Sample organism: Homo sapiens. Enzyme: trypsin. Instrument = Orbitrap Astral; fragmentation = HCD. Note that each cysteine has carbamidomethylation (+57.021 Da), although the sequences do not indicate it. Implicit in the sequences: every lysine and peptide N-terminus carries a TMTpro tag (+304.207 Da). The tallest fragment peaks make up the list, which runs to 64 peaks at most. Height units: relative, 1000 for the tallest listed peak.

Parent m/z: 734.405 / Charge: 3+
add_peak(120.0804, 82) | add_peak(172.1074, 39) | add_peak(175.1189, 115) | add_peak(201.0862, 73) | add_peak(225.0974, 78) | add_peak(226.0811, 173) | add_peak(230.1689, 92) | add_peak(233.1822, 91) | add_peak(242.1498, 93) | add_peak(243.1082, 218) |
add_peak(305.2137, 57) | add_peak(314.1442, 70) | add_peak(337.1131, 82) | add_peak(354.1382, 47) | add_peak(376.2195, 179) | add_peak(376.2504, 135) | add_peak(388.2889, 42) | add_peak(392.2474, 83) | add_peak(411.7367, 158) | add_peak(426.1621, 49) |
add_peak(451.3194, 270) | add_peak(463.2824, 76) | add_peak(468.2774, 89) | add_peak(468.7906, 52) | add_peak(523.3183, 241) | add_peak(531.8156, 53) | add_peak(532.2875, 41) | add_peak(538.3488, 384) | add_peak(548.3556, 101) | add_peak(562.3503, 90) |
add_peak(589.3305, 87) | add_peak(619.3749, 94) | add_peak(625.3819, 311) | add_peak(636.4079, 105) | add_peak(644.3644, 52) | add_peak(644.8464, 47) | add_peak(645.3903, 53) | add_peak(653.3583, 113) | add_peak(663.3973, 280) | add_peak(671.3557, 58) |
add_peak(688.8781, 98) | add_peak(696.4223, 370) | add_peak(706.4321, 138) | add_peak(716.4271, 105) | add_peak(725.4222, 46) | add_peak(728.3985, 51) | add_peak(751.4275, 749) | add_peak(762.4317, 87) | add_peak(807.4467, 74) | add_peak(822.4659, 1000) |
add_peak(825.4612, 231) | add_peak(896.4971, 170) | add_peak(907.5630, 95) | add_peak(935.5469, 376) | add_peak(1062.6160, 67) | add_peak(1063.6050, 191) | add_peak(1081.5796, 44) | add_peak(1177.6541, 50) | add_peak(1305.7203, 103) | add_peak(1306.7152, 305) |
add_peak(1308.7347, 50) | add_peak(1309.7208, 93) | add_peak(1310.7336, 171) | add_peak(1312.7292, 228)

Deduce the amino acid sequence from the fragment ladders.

A precursor at m/z 734.405 with charge 3+ means a neutral mass of 2200.193 Da.

y series from the C-terminal end, starting value H2O + H+ (19.018):
y1 451.3194: +432.3016 = K(+304.21)
y2 538.3488: +87.0294 = S
y3 625.3819: +87.0331 = S
y4 696.4223: +71.0404 = A
y5 825.4612: +129.0389 = E
y6 896.4971: +71.0359 = A
MH+ minus the last y ion: 1304.70 = residues left unassigned

b series, reading in from the N-terminus, initial value a proton (1.007):
b1 376.2504: +375.2431 = A with the terminal +304.21
b2 523.3183: +147.0679 = F
b3 636.4079: +113.0896 = L/I
b4 751.4275: +115.0196 = D
b5 822.4659: +71.0384 = A
b6 935.5469: +113.0810 = L/I
b7 1063.6050: +128.0581 = Q
b8 1177.6541: +114.0491 = N
b9 1305.7203: +128.0662 = Q

Match = AFLDALQNQAEASSK, mass (calc.) = 2200.198 Da. These steps cannot tell L from I.

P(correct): 99%
Peak identities: imm(F) (120.0804), int(AE) (201.0862), int(LQ) (242.1498), int(QN) (243.1082), cleaved tag (305.2137), int(NQA) (314.1442), b1 (376.2504), y1 (451.3194), b2 (523.3183), y2 (538.3488), y3 (625.3819), b3 (636.4079), y4 (696.4223), precursor-H2O^3 (728.3985), b4 (751.4275), y5-H2O (807.4467), b5 (822.4659), y5 (825.4612), y6 (896.4971), b6 (935.5469), b7 (1063.6050), b8 (1177.6541), b9 (1305.7203)